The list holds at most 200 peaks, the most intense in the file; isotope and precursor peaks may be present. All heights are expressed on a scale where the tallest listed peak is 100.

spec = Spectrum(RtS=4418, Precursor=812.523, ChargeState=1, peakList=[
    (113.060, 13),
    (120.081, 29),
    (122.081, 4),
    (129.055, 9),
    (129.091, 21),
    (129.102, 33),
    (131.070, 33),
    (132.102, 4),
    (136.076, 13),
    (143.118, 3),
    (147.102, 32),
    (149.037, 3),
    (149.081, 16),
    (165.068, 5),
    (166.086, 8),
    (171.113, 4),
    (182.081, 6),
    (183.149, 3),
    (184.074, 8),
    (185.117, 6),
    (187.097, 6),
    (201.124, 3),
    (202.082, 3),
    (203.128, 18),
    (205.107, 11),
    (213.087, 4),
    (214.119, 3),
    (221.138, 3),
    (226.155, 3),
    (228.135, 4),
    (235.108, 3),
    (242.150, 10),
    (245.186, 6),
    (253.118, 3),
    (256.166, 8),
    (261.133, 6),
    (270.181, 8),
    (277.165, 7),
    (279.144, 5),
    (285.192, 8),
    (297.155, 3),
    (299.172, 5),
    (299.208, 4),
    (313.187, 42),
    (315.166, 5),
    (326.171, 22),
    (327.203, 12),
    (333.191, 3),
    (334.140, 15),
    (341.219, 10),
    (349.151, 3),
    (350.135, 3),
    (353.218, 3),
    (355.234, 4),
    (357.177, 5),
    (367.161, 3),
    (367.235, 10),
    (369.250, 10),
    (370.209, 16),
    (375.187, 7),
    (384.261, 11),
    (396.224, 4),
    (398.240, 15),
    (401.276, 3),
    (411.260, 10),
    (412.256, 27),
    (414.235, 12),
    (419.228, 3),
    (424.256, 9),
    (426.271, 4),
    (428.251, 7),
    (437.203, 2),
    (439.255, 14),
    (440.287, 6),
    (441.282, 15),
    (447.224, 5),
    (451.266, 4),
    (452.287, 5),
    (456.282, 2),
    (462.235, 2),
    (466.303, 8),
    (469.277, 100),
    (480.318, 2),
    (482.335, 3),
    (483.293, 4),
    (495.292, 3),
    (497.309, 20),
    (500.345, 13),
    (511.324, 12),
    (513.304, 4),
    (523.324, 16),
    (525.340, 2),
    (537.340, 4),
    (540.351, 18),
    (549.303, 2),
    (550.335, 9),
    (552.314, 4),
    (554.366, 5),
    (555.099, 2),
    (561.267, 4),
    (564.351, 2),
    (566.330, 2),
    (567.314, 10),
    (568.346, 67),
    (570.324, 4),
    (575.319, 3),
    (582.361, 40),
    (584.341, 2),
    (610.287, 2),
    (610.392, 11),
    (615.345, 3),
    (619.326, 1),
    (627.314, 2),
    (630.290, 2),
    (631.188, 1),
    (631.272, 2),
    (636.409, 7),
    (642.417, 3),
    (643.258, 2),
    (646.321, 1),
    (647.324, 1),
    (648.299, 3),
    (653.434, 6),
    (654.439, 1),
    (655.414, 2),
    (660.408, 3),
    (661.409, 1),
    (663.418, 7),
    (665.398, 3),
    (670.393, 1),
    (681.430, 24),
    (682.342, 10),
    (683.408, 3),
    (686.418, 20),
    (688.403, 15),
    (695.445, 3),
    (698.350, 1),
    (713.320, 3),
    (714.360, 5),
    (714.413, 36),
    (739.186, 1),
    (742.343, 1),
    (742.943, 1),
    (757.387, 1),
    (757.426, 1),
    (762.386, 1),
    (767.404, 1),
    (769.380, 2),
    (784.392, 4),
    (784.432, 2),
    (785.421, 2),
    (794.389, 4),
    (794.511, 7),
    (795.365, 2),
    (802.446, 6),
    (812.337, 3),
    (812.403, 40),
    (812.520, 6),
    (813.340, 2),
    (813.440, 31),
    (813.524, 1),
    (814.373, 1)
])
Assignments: 132.102 y1, 245.186 y2, 401.276 y4, 500.345 y5, 642.417 y7, 171.113 b2, 242.150 b3, 313.187 b4, 412.256 b5, 469.277 b6, 568.346 b7, 681.430 b8, 451.266 b6-H2O, 550.335 b7-H2O, 663.418 b8-H2O, 143.118 a2, 285.192 a4, 384.261 a5, 441.282 a6, 540.351 a7, 653.434 a8, 794.511 parent-H2O, 812.520 parent, 214.119 internal AAA, 228.135 internal AVG, 256.166 internal VGV, 270.181 internal GVL, 299.172 internal AAVG, 327.203 internal AVGV, 369.250 internal VGVL, 654.439 a8 M+1, 813.524 parent M+1
First choice: VAAAVGVLL
P(correct): 0.99
Not ruled out: none found
PTMs: none
Matched intensity: 32%
Taxon: Homo sapiens
Residues whose order the peaks leave open: V1-A2

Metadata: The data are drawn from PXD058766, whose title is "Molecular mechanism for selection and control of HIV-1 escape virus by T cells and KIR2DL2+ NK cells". Species in the dataset: Homo sapiens and Human immunodeficiency virus 1. Sample conditions: strain: CD4.221-C*12:02; material: B lymphoblastoid cells; treatment: HIV-1 NL4-3 PolV472A infection; genotype: virus Pol V472A mutant; time: 3 days post infection; extract: HLA class I peptides (W6/32 immunoprecipitation); fraction: even fraction pool. Digestion enzyme: none used. Note that the instrument was Q Exactive HF.